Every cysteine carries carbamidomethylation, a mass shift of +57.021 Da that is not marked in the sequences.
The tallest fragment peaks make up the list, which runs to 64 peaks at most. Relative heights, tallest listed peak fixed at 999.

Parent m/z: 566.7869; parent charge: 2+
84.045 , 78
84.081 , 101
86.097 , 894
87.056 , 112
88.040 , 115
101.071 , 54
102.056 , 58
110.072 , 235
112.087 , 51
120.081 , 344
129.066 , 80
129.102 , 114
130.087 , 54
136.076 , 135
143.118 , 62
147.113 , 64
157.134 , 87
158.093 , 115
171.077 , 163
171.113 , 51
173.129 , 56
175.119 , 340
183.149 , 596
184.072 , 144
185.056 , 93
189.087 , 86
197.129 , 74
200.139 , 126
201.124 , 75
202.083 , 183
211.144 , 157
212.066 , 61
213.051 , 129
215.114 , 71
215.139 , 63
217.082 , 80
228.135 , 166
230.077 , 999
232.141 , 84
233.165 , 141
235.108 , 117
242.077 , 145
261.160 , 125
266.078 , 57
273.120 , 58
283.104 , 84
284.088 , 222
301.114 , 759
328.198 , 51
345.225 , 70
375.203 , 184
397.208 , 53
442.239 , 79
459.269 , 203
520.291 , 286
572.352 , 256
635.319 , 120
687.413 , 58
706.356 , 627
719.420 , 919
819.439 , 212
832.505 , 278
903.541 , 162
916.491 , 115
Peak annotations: 175.119 y1 | 520.291 y4 | 635.319 y5 | 706.356 y6 | 819.439 y7 | 916.491 y8 | 217.082 b2 | 158.093 y1-NH3 | 189.087 a2 | 397.208 int(DPIA) | 86.097 imm(L/I) | 88.040 imm(D) | 112.087 imm(R-NH3)
Likeliest peptide: TDPIADMLTR (0.99)
PTMs: none | Theoretical neutral mass: 1131.5594 Da | Bond coverage: 6 of 9 | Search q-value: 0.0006 | Protein match: Small ribosomal subunit protein uS8 (rpsH, P66629) | Position in protein: 4-13 | Termini: one end was not made by the enzyme | Order taken from the database: T1-D2, M7-T9

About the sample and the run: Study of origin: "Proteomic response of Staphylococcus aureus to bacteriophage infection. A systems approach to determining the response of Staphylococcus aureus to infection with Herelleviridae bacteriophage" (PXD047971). Sample species: Staphylococcus aureus. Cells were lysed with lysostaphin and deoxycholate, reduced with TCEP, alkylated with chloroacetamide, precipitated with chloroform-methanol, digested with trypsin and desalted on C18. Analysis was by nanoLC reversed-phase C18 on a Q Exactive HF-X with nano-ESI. Experimental condition: strain: SA191REV (sequence type 239); material: cells; medium: LB. Digest: trypsin.